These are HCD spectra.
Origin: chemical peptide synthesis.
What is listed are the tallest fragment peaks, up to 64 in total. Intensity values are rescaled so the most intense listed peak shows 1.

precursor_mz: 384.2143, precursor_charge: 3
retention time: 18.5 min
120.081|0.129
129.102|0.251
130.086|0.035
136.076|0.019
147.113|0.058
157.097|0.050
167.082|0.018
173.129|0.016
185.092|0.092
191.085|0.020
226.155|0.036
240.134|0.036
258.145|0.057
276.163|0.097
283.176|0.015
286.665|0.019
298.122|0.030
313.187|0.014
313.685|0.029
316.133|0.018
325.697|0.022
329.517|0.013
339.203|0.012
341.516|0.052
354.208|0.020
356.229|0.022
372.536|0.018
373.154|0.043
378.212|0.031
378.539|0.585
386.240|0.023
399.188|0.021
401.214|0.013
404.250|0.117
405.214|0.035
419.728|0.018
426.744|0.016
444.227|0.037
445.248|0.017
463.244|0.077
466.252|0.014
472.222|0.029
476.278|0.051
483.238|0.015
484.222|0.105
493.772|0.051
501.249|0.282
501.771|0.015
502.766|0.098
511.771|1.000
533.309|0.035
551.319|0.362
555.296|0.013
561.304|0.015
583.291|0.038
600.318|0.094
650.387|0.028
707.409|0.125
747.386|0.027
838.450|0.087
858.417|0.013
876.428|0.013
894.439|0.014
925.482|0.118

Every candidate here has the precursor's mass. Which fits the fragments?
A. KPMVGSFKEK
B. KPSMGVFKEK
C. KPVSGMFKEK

The peptide is KPSMGVFKEK (B). Matches (b and y ions) = 11 for A, 21 for B and 11 for C.

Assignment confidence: 99%
Fragment matches: [(147.113, "y1 +K"), (404.250, "y3 +KE"), (551.319, "y4 +F"), (276.163, "y4(2+)"), (650.387, "y5 +V"), (325.697, "y5(2+)"), (707.409, "y6 +G"), (354.208, "y6(2+)"), (838.450, "y7 +M"), (419.728, "y7(2+)"), (925.482, "y8 +S"), (463.244, "y8(2+)"), (511.771, "y9(2+) +P"), (341.516, "y9(3+)"), (226.155, "b2 +KP"), (313.187, "b3 +S"), (157.097, "b3(2+)"), (444.227, "b4 +M"), (501.249, "b5 +G"), (600.318, "b6 +V"), (747.386, "b7 +F"), (502.766, "b9(2+) +KE"), (129.102, "y1-18"), (130.086, "y1-17"), (258.145, "y2-18"), (386.240, "y3-18"), (533.309, "y4-18"), (483.238, "b5-18"), (484.222, "b5-17"), (583.291, "b6-17"), (378.212, "precursor-18(3+)"), (378.539, "precursor-17(3+)"), (167.082, "internal PS-18"), (185.092, "internal PS"), (298.122, "internal PSM-18"), (316.133, "internal PSM"), (373.154, "internal PSMG"), (405.214, "internal FKE"), (472.222, "internal PSMGV"), (120.081, "imm. F")]